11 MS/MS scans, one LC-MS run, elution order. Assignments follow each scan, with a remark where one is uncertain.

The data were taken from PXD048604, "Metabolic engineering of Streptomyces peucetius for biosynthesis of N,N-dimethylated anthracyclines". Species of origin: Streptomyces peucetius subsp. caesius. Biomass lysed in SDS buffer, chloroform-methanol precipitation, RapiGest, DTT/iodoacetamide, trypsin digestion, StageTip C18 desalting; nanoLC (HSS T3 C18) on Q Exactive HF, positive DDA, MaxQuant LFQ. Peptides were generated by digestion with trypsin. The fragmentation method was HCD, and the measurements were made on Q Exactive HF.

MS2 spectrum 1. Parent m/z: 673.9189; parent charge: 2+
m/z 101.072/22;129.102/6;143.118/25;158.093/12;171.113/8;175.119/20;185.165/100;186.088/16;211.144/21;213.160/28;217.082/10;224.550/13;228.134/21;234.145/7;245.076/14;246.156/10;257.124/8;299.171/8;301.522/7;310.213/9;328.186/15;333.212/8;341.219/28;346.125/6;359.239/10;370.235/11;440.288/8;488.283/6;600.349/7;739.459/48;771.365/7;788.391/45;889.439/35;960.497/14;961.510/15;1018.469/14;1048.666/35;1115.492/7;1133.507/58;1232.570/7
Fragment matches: {"y1": 175.119, "y6": 739.459, "y6++": 370.235, "y9": 1048.666, "b2": 171.113, "b3": 299.171, "y1-NH3": 158.093, "a2": 143.118, "int. PLV": 310.213, "Imm-Q": 101.072}
Putative IDs:
1. GLQPLVPGKK(+57.02)PR, 0.20
2. GLQPLVPGK(+57.02)KPR, 0.20
The doubt is over which residue is modified.

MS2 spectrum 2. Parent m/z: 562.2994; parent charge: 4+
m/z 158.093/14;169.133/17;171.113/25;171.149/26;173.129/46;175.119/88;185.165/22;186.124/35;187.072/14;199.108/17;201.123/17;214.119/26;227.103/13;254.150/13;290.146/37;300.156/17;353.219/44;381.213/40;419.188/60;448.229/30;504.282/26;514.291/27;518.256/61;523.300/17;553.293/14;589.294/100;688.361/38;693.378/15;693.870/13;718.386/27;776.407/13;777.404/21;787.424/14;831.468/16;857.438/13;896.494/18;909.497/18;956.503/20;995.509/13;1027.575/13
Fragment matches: {"y1": 175.119, "y2": 290.146, "y3": 419.188, "y4": 518.256, "y5": 589.294, "y6": 688.361, "y7": 787.424, "b2": 187.072, "b3": 300.156, "b15+++": 553.293, "y1-NH3": 158.093, "b4-H2O": 381.213, "int. GL": 171.113, "int. TV-CO": 173.129, "int. TV": 201.123}
Putative IDs:
1. EGLVVSDK(+57.02)MDKTVVVAVEDR, 0.15
2. EGLVVSDKMDK(+57.02)TVVVAVEDR, 0.15
The doubt is over which residue is modified.

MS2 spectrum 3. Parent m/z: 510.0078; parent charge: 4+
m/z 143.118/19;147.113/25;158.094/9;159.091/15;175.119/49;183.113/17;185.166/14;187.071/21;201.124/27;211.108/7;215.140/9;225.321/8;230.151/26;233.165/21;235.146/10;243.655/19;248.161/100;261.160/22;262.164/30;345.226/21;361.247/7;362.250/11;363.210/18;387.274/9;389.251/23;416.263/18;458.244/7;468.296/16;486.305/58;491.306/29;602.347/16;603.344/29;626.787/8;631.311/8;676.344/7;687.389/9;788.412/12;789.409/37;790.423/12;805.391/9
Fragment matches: {"y1": 175.119, "y3": 389.251, "y4": 486.305, "y4++": 243.655, "b10++": 626.787, "y1-NH3": 158.094, "y4-H2O": 468.296}
Putative IDs:
1. (+57.02)-VYTHLHEEEGADLPTIR, 0.30

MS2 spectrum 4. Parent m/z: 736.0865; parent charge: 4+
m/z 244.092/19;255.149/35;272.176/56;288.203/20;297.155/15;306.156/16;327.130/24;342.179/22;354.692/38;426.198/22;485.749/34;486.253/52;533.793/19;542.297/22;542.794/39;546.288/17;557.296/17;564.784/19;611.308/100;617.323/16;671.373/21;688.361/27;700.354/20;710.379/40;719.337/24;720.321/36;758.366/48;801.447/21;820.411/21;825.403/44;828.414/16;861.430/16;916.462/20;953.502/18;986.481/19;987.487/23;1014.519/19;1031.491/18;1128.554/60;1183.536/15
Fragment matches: {"y2": 306.156, "y5": 611.308, "y6": 710.379, "y7": 825.403, "y8": 953.502, "y9++": 533.793, "y21++": 1183.536, "int. N(+0.98)GA": 244.092}
Putative IDs:
1. MN(+0.98)GATVGFTDDDGKGEYDIKDVPHAMR as its M+1 isotope, 0.90
Elemental formula: C124H190N34O45S2
Theoretical neutral mass: 2939.3066 Da
Intensity explained: 24%
Protein: Ig-like domain-containing protein (OGH68_23120, A0ABY6IAQ6)
Protein positions: 307-333

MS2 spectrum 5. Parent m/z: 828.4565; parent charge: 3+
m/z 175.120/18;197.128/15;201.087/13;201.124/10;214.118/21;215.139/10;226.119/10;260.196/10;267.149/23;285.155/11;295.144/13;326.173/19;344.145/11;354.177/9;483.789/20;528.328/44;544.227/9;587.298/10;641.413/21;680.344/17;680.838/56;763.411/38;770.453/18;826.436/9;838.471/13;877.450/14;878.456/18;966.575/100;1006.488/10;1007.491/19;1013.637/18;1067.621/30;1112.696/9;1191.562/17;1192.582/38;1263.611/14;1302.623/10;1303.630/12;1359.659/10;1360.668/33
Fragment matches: {"y4": 528.328, "y5": 641.413, "y6": 770.453, "y8": 966.575, "y8++": 483.789, "y9": 1067.621, "b3": 214.118, "b4": 285.155, "b9": 826.436, "b12++": 587.298, "b13": 1302.623, "b4-H2O": 267.149, "int. PVE": 326.173, "b13 isotope": 1303.630}
Putative IDs:
1. AAAAQKN(+0.98)GLFEAEITPVEIPQRK as its M+1 isotope, 0.85
Elemental formula: C110H180N30O35
Theoretical neutral mass: 2481.3227 Da
Intensity explained: 43%
Protein: Probable acetyl-CoA acetyltransferase (OGH68_25190, A0ABY6IBR1)
Protein positions: 191-213

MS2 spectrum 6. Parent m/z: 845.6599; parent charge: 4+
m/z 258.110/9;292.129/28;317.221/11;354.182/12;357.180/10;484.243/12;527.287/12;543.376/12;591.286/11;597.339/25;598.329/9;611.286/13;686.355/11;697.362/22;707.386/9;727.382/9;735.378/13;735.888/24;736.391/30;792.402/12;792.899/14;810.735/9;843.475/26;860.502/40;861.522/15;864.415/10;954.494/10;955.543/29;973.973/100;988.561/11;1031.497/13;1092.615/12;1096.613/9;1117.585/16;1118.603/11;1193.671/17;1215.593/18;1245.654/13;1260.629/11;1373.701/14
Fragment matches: {"y4": 543.376, "y11++": 686.355, "y13++": 792.402, "y16++": 973.973, "y17++": 1031.497, "y21++": 1215.593, "y21+++": 810.735, "b3": 292.129, "b6": 591.286, "int. GAE": 258.110, "int. GAEV": 357.180, "int. PTAVD": 484.243, "y13++ isotope": 792.899}
Putative IDs:
1. AYGAEVVVC(+57.02)PTAVDPEHPDSYYNVSDRLVR as its M+1 isotope, 0.90
Elemental formula: C148H224N40O49S
Theoretical neutral mass: 3377.5987 Da
Intensity explained: 37%
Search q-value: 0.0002
Protein: Cystathionine beta-synthase (OGH68_14155, A0ABY6I955)
Protein positions: 108-137

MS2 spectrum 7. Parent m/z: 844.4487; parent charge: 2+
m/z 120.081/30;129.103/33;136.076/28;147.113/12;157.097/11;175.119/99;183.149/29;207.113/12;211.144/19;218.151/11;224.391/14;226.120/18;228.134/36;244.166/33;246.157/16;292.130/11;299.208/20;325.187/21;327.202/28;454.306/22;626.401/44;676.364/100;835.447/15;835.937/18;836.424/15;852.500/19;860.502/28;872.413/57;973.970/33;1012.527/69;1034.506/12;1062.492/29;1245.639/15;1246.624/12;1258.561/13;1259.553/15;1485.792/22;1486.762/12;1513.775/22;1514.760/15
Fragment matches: {"y1": 175.119, "y2": 246.157, "y6": 626.401, "y8": 852.500, "y9": 1012.527, "b2": 157.097, "b3": 228.134, "b4": 327.202, "b7": 676.364, "b10": 1062.492, "b15": 1513.775, "y14-NH3": 1514.760, "a2": 129.103, "a4": 299.208, "prec-H2O++": 835.447, "prec-NH3++": 835.937}
Putative IDs:
1. VGAVVLDC(+57.02)PEPVALAR + a sodium ion in place of a proton (+21.982 Da) (site open), 0.90

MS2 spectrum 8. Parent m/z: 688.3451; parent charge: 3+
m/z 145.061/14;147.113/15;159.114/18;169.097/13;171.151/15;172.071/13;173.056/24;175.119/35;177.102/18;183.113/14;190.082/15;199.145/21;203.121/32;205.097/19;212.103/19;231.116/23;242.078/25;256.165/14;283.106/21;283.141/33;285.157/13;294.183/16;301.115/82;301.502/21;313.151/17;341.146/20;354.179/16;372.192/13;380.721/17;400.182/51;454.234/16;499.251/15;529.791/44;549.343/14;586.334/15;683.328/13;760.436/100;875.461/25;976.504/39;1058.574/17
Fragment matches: {"y1": 147.113, "y2": 294.183, "y5": 549.343, "y7": 760.436, "y7++": 380.721, "y8": 875.461, "y9": 976.504, "b2": 173.056, "b3": 301.115, "b4": 400.182, "b5": 499.251, "b3-H2O": 283.106, "a2": 145.061, "int. VV-CO": 171.151, "int. VV": 199.145, "int. VM-CO": 203.121, "int. PN": 212.103, "int. VM": 231.116, "int. AAL": 256.165, "int. PNA": 283.141, "int. GQV": 285.157, "int. PNAA": 354.179}
Putative IDs:
1. DGQVVMVN(+0.98)GSVTDPNAALFK, 0.90
Elemental formula: C89H143N23O31S
Theoretical neutral mass: 2062.0041 Da
Intensity explained: 64%

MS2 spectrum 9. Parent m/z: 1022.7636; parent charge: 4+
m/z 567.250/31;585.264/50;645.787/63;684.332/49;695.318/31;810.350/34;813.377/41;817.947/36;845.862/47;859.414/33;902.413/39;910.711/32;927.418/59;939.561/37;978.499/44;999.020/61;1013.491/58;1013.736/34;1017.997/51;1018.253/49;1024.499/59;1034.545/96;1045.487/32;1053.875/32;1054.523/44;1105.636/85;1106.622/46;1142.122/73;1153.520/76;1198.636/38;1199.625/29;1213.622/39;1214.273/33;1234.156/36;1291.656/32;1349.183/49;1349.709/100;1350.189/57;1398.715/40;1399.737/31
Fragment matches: {"y10": 1105.636, "y18++": 999.020, "y19++": 1034.545, "y21++": 1142.122, "y22++": 1198.636, "y23++": 1234.156, "y24++": 1291.656, "y25++": 1349.183, "y26++": 1398.715, "y27+++": 978.499, "y29+++": 1053.875, "y33+++": 1213.622, "b6": 585.264, "b7": 684.332, "b8": 813.377, "b9": 927.418, "b11": 1153.520, "b12++": 645.787, "b13++": 695.318, "b15++": 810.350, "b16++": 845.862, "b17++": 902.413, "b20++": 1045.487, "b6-H2O": 567.250, "prec-NH3++++": 1017.997, "prec-NH3++++ isotope": 1018.253}
Putative IDs:
1. STTGTHVENPEHVDDALSKAYAESGRIDYVINTAGVLR as its M+2 isotope, 0.90
Elemental formula: C175H277N51O62
Theoretical neutral mass: 4085.0090 Da
Intensity explained: 67%
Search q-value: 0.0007

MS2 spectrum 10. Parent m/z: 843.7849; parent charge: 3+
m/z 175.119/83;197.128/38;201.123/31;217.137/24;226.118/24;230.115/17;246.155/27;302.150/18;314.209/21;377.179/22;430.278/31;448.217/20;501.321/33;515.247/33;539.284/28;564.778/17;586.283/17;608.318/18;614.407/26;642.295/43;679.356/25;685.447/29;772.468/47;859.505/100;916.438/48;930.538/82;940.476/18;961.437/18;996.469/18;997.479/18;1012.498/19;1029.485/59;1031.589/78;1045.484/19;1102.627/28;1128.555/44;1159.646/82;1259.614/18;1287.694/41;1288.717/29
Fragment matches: {"y1": 175.119, "y2": 246.155, "y4": 430.278, "y5": 501.321, "y6": 614.407, "y8": 772.468, "y9": 859.505, "y10": 930.538, "y11": 1031.589, "y12": 1102.627, "y13": 1159.646, "y15": 1287.694, "b6": 586.283, "b11": 1029.485, "b11++": 515.247, "b12": 1128.555, "b12++": 564.778, "int. SAA": 230.115}
Putative IDs:
1. EGGVDKVDSAAVLGAGATASSALAALAR as its M+1 isotope, 0.99
Elemental formula: C106H182N32O39
Theoretical neutral mass: 2527.3242 Da
Intensity explained: 61%
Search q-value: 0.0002

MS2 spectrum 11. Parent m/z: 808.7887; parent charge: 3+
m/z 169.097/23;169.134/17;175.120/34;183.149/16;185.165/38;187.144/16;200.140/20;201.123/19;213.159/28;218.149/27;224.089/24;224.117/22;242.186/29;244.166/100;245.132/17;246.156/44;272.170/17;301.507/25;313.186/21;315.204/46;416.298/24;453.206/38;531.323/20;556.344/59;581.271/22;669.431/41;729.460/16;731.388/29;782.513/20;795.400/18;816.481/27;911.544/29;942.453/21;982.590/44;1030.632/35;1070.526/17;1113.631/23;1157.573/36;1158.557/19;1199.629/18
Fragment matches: {"y2": 244.166, "y3": 315.204, "y6": 556.344, "y7": 669.431, "y8": 782.513, "y9": 911.544, "y10": 982.590, "y11": 1113.631, "b2": 242.186, "int. KPS": 313.186}
Putative IDs:
1. LKPSDTTPASTVLMAEIIGAIAPK, 0.90
Elemental formula: C108H186N26O34S
Theoretical neutral mass: 2423.3345 Da
Intensity explained: 36%
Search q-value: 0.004
Protein: Gamma-aminobutyraldehyde dehydrogenase (OGH68_26705, A0ABY6ICG6)
Protein positions: 177-200